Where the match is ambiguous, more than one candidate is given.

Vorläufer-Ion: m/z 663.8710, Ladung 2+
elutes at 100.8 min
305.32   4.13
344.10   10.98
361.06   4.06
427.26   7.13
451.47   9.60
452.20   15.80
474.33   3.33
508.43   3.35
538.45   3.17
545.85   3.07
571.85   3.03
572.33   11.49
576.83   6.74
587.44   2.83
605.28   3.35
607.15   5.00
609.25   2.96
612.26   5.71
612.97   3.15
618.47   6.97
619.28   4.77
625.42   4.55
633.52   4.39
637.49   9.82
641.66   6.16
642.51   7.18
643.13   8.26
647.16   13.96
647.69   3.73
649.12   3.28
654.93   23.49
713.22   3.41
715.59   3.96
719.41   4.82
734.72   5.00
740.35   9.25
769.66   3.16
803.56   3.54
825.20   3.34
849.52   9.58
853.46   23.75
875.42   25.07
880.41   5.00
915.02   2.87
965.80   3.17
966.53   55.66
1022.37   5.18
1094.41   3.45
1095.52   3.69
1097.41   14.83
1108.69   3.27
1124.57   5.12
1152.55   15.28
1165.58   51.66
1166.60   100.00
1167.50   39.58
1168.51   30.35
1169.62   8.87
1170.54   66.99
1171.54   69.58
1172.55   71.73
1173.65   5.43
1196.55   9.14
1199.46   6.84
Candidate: [+304.2071]-FC[+57.0215]QLLWR, 0.90
Mods: a TMTpro tag on the N-terminus and carbamidomethylation on C2 | Chemical formula: C56[13C]7H96N14[15N]2O13S | Precursor mass error: +2.7 ppm | Precursor neutral mass: 1325.727 Da | Residues whose order the peaks leave open: none
What each peak is:
305.32   4.13 <unknown>
344.10   10.98 <y(2)-NH3>
361.06   4.06 <y(2)>
427.26   7.13 <unknown>
451.47   9.60 <unknown>
452.20   15.80 <b(1)>
474.33   3.33 <y(3)>
508.43   3.35 <unknown>
538.45   3.17 <unknown>
545.85   3.07 <unknown>
571.85   3.03 <unknown>
572.33   11.49 <unknown>
576.83   6.74 <unknown>
587.44   2.83 <y(4)>
605.28   3.35 <unknown>
607.15   5.00 <unknown>
609.25   2.96 <unknown>
612.26   5.71 <b(2)>
612.97   3.15 <unknown>
618.47   6.97 <unknown>
619.28   4.77 <unknown>
625.42   4.55 <unknown>
633.52   4.39 <unknown>
637.49   9.82 <unknown>
641.66   6.16 <unknown>
642.51   7.18 <unknown>
643.13   8.26 <unknown>
647.16   13.96 <unknown>
647.69   3.73 <unknown>
649.12   3.28 <unknown>
654.93   23.49 <precursor-H2O 2+>
713.22   3.41 <unknown>
715.59   3.96 <unknown>
719.41   4.82 <unknown>
734.72   5.00 <unknown>
740.35   9.25 <b(3)>
769.66   3.16 <unknown>
803.56   3.54 <unknown>
825.20   3.34 <unknown>
849.52   9.58 <unknown>
853.46   23.75 <b(4)>
875.42   25.07 <y(6)>
880.41   5.00 <unknown>
915.02   2.87 <unknown>
965.80   3.17 <unknown>
966.53   55.66 <b(5)>
1022.37   5.18 <unknown>
1094.41   3.45 <unknown>
1095.52   3.69 <unknown>
1097.41   14.83 <unknown>
1108.69   3.27 <unknown>
1124.57   5.12 <a(6)>
1152.55   15.28 <b(6)>
1165.58   51.66 <unknown>
1166.60   100.00 <unknown>
1167.50   39.58 <unknown>
1168.51   30.35 <unknown>
1169.62   8.87 <unknown>
1170.54   66.99 <unknown>
1171.54   69.58 <unknown>
1172.55   71.73 <unknown>
1173.65   5.43 <unknown>
1196.55   9.14 <unknown>
1199.46   6.84 <unknown>

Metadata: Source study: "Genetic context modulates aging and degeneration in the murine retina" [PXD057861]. Species sampled: Mus musculus. Half retinas extracted in methanol:acetonitrile:water, protein pellets resolubilized, reduced, alkylated, trypsin digested, C18 cleaned, TMTpro 16-plex labelled with pooled carrier; nanoLC 180 min on Orbitrap Eclipse with FAIMS, SPS MS3 real-time search, positive mode. Sample details: material: retina; mixed conditions: nine mouse strains at 4, 12 and 18 months, both sexes, plus pooled carrier channel. Protein digestion was performed with trypsin. MS2 spectra: CID, acquired on Orbitrap Eclipse. MS2 resolution: low (0.5 m/z tolerance).